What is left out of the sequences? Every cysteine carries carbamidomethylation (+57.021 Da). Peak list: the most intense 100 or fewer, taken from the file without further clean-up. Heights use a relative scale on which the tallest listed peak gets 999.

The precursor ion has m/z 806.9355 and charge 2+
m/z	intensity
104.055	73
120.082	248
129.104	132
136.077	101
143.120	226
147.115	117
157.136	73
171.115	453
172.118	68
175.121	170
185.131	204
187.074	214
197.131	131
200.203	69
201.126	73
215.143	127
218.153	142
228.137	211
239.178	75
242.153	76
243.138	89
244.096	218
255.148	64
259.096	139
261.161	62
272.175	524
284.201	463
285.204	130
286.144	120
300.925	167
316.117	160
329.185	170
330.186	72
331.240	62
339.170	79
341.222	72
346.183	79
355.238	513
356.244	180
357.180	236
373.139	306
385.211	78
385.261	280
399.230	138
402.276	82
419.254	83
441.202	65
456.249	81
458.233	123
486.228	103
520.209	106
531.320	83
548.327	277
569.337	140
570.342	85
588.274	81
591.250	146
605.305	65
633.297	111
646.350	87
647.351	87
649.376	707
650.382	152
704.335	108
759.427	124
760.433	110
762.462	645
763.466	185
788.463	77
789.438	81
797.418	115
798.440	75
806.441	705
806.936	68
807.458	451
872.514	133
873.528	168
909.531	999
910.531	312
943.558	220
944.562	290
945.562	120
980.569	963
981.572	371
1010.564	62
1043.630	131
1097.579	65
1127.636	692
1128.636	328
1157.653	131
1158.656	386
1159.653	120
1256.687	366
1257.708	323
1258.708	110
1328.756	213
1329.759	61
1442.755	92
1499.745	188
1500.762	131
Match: IGGEEFAFLTYLPR
Certainty: confident
Mods: none; Intensity explained: 55%; Backbone bonds with an ion: 12 of 13; Protein match: GGDEF domain-containing protein (RAK27_03575, A0AAW9JT10); Order not fixed by the main ion series: I1-G2
Peak annotations:
  120.082 imm F
  136.077 imm Y
  143.120 a2
  171.115 b2
  172.118 b2 isotope
  175.121 y1
  187.074 int(GE)
  197.131 int(LT-H2O)
  215.143 int(LT)
  228.137 b3
  244.096 int(GGE)
  255.148 y2-NH3
  259.096 int(EE)
  261.161 int(FL)
  272.175 y2
  316.117 int(GEE)
  329.185 a4
  330.186 a4 isotope
  339.170 b4-H2O
  357.180 b4
  373.139 int(GGEE)
  385.261 y3
  458.233 a5
  486.228 b5
  548.327 y4
  605.305 a6
  633.297 b6
  649.376 y5
  650.382 y5 isotope
  704.335 b7
  762.462 y6
  763.466 y6 isotope
  806.936 parent++
  909.531 y7
  910.531 y7 isotope
  980.569 y8
  981.572 y8 isotope
  1127.636 y9
  1128.636 y9 isotope
  1256.687 y10
  1442.755 y12
Looks chimeric with: AVIAVDVAILDEAIAK (2+), giving y1 147.115, y2 218.153, b3 284.201, y3 331.240, b4 355.238, y4 402.276, y5 531.320, b6 569.337, y6 646.350, y9 943.558, y11 1157.653

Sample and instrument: Sample details: material: bacterial cells; medium: meat simulation medium; time: exponential growth phase. The protease used was trypsin. Run on Q Exactive HF-X, fragmented with HCD.